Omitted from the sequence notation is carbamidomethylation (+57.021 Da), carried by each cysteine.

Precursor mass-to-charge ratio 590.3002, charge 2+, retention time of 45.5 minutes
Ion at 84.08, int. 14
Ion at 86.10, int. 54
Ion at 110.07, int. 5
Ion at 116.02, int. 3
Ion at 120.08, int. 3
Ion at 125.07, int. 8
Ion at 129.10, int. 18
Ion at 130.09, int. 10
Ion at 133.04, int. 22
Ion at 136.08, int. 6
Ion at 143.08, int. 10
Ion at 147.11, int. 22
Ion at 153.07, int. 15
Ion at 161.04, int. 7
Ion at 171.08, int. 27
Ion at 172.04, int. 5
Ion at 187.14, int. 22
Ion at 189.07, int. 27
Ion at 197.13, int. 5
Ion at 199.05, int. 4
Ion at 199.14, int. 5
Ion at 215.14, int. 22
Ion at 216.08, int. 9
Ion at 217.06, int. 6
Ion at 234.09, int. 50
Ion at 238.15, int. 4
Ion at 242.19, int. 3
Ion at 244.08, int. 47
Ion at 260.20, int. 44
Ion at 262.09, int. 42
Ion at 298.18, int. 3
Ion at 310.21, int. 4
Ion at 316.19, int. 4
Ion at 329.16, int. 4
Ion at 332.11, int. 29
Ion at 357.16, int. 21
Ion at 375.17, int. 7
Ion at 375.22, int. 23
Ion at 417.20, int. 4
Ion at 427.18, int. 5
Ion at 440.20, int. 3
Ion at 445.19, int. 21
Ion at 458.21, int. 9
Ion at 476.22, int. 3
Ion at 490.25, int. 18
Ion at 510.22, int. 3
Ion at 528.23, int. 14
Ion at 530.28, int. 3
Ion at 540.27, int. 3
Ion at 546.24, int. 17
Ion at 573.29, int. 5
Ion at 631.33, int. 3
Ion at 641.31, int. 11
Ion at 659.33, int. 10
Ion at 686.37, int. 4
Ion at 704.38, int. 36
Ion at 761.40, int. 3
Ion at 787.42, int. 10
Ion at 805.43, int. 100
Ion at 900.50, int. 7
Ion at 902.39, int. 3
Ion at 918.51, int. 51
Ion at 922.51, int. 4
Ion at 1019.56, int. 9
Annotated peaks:
805.43  y7
86.10  L/I immonium
918.51  y8
234.09  a2
244.08  b2-H2O
260.20  y2
262.09  b2
704.38  y6
332.11  internal TDD
375.22  y3
215.14  internal TI
187.14  internal TI-CO
133.04  a1
147.11  y1
357.16  b3-H2O
445.19  internal LTDD
129.10  y1-H2O
490.25  y4
84.08  K-NH3 immonium
130.09  y1-NH3
787.42  y7-H2O
1019.56  y9
458.21  b4-H2O
375.17  b3
900.50  y8-H2O
197.13  internal TI-H2O
573.29  y5-H2O
316.19  internal TIT
686.37  y6-H2O
902.39  b8-H2O
298.18  internal TIT-H2O
242.19  y2-H2O
476.22  b4
Best match: CTITLTDDLK - confident
PTMs: only the fixed ones
Molecular formula: C49H86N12O19S
Intensity explained: 76%
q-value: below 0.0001
Source protein: Ornithine carbamoyltransferase (argI, A0A0B7GUI7)
Protein positions: 210-219
Neutral mass: 1178.586 Da
Residues the ladder does not order: L5-T6

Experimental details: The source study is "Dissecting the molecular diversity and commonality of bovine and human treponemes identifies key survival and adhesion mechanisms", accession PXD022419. The sample: organism: Treponema phagedenis; material: cell pellet. Enzyme used for proteolysis: trypsin. The spectra were recorded on Q Exactive.